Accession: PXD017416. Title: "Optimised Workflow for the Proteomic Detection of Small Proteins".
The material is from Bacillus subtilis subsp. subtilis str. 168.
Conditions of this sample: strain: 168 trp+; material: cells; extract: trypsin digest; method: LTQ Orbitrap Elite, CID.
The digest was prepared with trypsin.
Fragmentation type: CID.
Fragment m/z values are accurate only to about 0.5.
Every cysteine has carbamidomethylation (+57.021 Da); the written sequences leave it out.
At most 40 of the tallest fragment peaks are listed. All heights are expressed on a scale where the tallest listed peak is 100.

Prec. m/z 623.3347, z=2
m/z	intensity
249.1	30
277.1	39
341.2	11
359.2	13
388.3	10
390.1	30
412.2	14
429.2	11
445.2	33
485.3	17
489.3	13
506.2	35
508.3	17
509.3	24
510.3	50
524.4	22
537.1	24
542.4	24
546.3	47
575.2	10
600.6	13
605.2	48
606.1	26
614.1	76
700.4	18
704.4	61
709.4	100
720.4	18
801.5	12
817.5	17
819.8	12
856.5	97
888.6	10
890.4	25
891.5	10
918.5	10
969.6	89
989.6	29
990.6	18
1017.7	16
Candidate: LYLFYTGNVR (confident)
Mods: none
Precursor mass error: -0.4 ppm
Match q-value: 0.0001
Precursor neutral mass: 1244.655 Da
Order not shown by the fragments: L1-Y2, N8-R10
Ion assignments: 249.1 a2, 277.1 b2, 388.3 y3, 390.1 b3, 445.2 y4, 485.3 y8 2+, 509.3 a4, 537.1 b4, 546.3 y5, 614.1 p-H2O 2+, 700.4 b5, 709.4 y6, 801.5 b6, 856.5 y7, 969.6 y8